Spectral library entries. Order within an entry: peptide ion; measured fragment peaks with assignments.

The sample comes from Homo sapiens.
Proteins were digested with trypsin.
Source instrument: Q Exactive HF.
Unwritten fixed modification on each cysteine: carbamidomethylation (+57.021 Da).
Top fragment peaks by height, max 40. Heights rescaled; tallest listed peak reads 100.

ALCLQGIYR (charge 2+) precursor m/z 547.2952
110.07 47
120.08 92
128.11 87
129.10 100
130.09 29
133.04 53 Imm-C(cam)
136.08 59 Imm-Y
141.07 19
147.11 49
157.13 54 a2
158.09 16 y1-NH3
159.08 29
159.09 14
171.11 27
173.13 44
175.12 84 y1
183.15 14
185.13 17 b2
185.16 15
187.07 36
187.14 23
197.13 21
201.12 33
204.13 15
215.14 32
225.12 27
243.13 18
246.13 30
274.12 13
345.16 18 b3
508.29 32 y4
572.31 14
636.35 37 y5
679.36 20
737.44 24
749.43 46 y6
807.46 15
850.53 18
909.46 58 y7
937.56 22
Reliability: 99%

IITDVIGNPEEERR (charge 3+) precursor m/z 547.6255
110.07 11
120.08 8
127.09 6
129.10 33
130.09 9
136.08 100
147.11 17
175.12 11 y1
186.12 15
199.18 26 a2
214.12 9
226.12 10
227.18 8 b2
235.14 54
244.13 9
261.16 28
263.14 12
278.11 12
360.22 12
377.18 7
459.29 7
468.79 6
493.74 7 y8++
537.28 6
550.28 8 y9++
583.34 8
599.81 17 y10++
629.40 11
651.32 7
657.32 8 y11++
689.89 10
707.85 38 y12++
728.47 9
764.39 6 y13++
799.51 12
807.42 8
920.50 10
936.56 12
1019.56 8
1165.66 7
Reliability: 99%

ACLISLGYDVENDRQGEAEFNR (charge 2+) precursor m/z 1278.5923
138.06 10
142.07 33
142.12 67
142.18 30
175.12 36 y1
232.08 32 b2
254.15 15
345.16 39 b3
414.18 7
436.23 21 y3
458.24 9 b4
527.26 12 b5-H2O
545.28 7 b5
553.77 19
636.31 29 y5
668.31 11 y11++
782.36 100 y13++
822.38 9 y7
839.87 7 y14++
950.43 21 y8
951.42 7
1050.47 8
1089.51 11 y9-NH3
1106.53 41 y9
1233.09 13
1257.60 9
1258.05 7
1261.59 15
1262.07 8
1269.60 27 p-H2O++
1270.09 84 p-NH3++
1271.57 12
1335.59 8 y11
1447.63 8 y12-NH3
1563.71 8 y13
1661.70 8 y14-NH3
1881.80 13 y16-NH3
1920.91 10
1921.89 10
2081.91 8 y18-NH3
Reliability: 99%

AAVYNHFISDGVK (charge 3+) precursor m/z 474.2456
110.07 3 Imm-H
115.09 3 a2
120.08 2 Imm-F
129.10 21 y1-H2O
130.09 10 y1-NH3
133.04 1
136.08 4 Imm-Y
143.08 2 b2
143.12 1
147.11 40 y1
175.12 2
201.12 3 int IS
225.10 1
228.17 8 y2-H2O
229.12 15
229.15 1 y2-NH3
246.18 100 y2
294.18 1
300.19 1
303.20 1 y3
328.19 4
343.20 2
361.21 11
381.22 2
451.74 1 y8++
456.28 3
505.27 1 y5
510.27 1
618.36 1
700.35 1
765.41 2 y7
Reliability: 99%

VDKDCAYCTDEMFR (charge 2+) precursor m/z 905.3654
129.10 100
147.11 19
175.12 34 y1
199.18 15
226.12 30
227.17 12
242.15 12
244.13 34 int DK
260.20 23
355.23 24
440.21 10 b4-H2O
453.23 11 y3
458.23 27 b4
582.27 32 y4
618.25 10 b5
689.29 11 b6
696.31 10
697.30 14 y5
751.83 14
760.34 9
775.84 14
783.86 8
798.33 54 y12++
841.43 9
855.83 19 y13++
873.43 25
896.40 11
897.38 9
958.38 59 y7
959.37 19
971.47 11
1121.44 67 y8
1192.48 45 y9
1214.55 12
1278.55 15
1327.63 8
1352.51 52 y10
1391.63 11
1467.54 61 y11
1550.67 10
Reliability: 99%